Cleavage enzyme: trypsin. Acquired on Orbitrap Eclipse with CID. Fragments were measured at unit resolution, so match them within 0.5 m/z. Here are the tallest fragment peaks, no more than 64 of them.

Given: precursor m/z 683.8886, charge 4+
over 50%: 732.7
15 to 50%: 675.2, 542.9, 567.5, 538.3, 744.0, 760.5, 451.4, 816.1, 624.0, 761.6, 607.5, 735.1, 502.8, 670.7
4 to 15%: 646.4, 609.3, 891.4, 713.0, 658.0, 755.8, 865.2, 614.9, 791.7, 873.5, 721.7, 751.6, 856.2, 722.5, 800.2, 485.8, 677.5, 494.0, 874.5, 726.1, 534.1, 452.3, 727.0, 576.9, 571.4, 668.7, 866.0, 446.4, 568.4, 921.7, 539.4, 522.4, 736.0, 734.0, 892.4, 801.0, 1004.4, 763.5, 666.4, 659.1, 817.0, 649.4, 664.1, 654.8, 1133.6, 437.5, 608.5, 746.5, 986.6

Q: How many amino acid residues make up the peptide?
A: Peptide length = 16 residues.

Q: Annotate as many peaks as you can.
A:
* 451.4 = y1
* 452.3 = y1 M+1
* 538.3 = y2
* 539.4 = y2 M+1
* 542.9 = y4++
* 567.5 = b7++
* 607.5 = y5++
* 614.9 = y11+++ or b8-H2O++
* 624.0 = b8++
* 658.0 = y6++
* 735.1 = y8-H2O++
* 744.0 = y8++
* 751.6 = b11-H2O++
* 760.5 = b4 or b11++
* 791.7 = y9-H2O++
* 816.1 = b12-H2O++
* 865.2 = y10++
* 891.4 = b5
* 892.4 = b5 M+1
* 921.7 = y11++
* 986.6 = b6-H2O
* 1133.6 = b7

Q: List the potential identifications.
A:
* (tmtpro)-LDNLMLELDGTENK(tmtpro)SK(tmtpro) | very high

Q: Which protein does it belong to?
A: Gamma-enolase (ENO2, P09104), residues 90 to 105.